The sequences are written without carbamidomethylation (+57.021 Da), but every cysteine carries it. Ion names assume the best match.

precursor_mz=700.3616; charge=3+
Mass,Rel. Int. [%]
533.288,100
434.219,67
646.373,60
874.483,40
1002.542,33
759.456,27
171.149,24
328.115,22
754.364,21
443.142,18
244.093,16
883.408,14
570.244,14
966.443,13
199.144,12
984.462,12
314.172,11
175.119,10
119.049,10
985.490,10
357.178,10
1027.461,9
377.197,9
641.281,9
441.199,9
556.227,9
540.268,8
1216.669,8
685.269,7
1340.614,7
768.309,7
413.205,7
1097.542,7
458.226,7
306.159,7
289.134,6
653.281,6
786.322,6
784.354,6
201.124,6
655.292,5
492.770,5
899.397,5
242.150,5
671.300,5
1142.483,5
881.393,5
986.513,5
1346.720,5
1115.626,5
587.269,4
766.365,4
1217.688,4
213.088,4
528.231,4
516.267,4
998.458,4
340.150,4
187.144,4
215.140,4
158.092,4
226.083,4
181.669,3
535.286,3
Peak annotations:
175.119: y1 +R
306.159: y2 +M
377.197: y3 +A
434.219: y4 +G
533.288: y5 +V
646.373: y6 +I
759.456: y7 +L
874.483: y8 +D
1002.542: y9 +Q
1115.626: y10 +L
1216.669: y11 +T
199.144: b2 +VV
314.172: b3 +D
641.281: b6 +PDD
754.364: b7 +I
883.408: b8 +E
984.462: b9 +T
1097.542: b10 +L
1340.614: b12 +QD
158.092: y1-NH3
289.134: y2-NH3
516.267: y5-NH3
492.770: y9-H2O^2
966.443: b9-H2O
171.149: a2
187.144: int. TL-CO
213.088: int. DP
215.140: int. TL
242.150: int. LQ
244.093: int. QD
328.115: int. DPD
357.178: int. LQD
441.199: int. PDDI
443.142: int. DPDD
458.226: int. TLQD
570.244: int. PDDIE
Call: VVDPDDIETLQDLIVGAMR
Match confidence: 0.99
Alternatives: n/a
Modified residues: none
Calculated monoisotopic mass: 2098.0616 Da
Precursor error: +0.6 ppm
Share of listed intensity explained: 79%
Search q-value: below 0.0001
From protein: Nucleoid-associated protein Rv3716c (Rv3716c, P9WNR9)
Protein's organism: Mycobacterium tuberculosis
Precursor neutral mass: 2098.063 Da
Residues the ladder does not order: P4-D6

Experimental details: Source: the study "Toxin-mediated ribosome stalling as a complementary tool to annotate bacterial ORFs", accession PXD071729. The sample analysed here came from Mycobacterium tuberculosis H37Rv. Proteolysis: trypsin. Instrument | Orbitrap Eclipse.